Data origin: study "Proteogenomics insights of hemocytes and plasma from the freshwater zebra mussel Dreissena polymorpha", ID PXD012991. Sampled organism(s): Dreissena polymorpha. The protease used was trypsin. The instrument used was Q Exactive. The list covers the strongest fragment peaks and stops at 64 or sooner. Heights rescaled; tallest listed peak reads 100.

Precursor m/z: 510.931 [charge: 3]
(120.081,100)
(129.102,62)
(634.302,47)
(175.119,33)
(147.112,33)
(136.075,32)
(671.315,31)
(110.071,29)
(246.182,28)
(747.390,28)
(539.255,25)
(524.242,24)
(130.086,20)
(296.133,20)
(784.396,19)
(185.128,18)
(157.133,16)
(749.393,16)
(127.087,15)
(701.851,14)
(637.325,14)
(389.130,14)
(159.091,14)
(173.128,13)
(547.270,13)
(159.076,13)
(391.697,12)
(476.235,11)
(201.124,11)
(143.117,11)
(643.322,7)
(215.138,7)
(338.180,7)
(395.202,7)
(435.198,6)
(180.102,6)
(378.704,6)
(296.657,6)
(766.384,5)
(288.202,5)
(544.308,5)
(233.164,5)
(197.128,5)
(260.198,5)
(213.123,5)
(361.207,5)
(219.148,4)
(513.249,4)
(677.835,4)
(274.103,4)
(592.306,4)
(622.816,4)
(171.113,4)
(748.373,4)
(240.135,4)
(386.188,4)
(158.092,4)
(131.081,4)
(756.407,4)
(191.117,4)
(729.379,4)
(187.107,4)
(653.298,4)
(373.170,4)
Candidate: GTHVEFILSADDVK
Match confidence: confident, 99%
Mods: none
Elemental formula: C68H107N17O23
Calculated monoisotopic mass: 1529.7726 Da
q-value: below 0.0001
Observed mass: 1529.771 Da
Residues the ladder does not order: G1-T2
Annotation:
110.071  immonium H
120.081  immonium F
129.102  y1-18
130.086  y1-17
131.081  a2
147.112  y1
159.076  b2
173.128  internal LS-28
201.124  internal LS
246.182  y2
274.103  internal SAD
296.133  b3
338.180  internal THV
361.207  y3
389.130  internal SADD
395.202  b4
476.235  y4
524.242  b5
547.270  y5
634.302  y6
643.322  a6
653.298  b6-18
671.315  b6
729.379  y7-18
747.390  y7
766.384  b7-18
784.396  b7